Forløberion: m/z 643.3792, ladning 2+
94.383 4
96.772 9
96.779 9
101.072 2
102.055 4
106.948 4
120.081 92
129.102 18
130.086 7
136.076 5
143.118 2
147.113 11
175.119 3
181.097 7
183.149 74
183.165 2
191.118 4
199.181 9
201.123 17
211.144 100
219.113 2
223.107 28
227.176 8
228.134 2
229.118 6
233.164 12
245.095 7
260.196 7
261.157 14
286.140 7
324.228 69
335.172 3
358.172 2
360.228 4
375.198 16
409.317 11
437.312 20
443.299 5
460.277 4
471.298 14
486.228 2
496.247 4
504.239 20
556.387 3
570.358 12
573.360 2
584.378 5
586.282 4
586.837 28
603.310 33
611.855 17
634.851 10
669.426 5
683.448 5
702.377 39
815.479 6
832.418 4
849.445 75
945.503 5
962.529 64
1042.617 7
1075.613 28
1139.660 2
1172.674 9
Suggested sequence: LPILFVVENNK - leaning, 65% / LPIIFVVENNK - doubtful, 35%
Neutral mass: 1284.744 Da
Fragment annotation under the best match:
102.055 → E immonium
120.081 → F immonium
129.102 → y1-H2O+
130.086 → y1-NH3+
147.113 → y1+
183.149 → a2+
199.181 → internal IL-CO
201.123 → internal VE-CO
211.144 → b2+
227.176 → internal IL
229.118 → internal VE
261.157 → y2+
324.228 → b3+
358.172 → y3-NH3+
360.228 → internal LFV
375.198 → y3+
409.317 → a4+
437.312 → b4+
471.298 → internal PILF
486.228 → y4-H2O+
504.239 → y4+
556.387 → a5+
570.358 → internal PILFV
584.378 → b5+
586.282 → y5-NH3+
586.837 → y10++
603.310 → y5+
669.426 → internal PILFVV
683.448 → b6+
702.377 → y6+
832.418 → y7-NH3+
849.445 → y7+
945.503 → y8-NH3+
962.529 → y8+
1075.613 → y9+
1172.674 → y10+

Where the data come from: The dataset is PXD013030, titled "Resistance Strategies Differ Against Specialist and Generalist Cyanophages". Experimental condition: organism: Synechococcus; treatment: cyanophage infection. The digesting enzyme was trypsin. How were the spectra acquired? On Q Exactive, using HCD.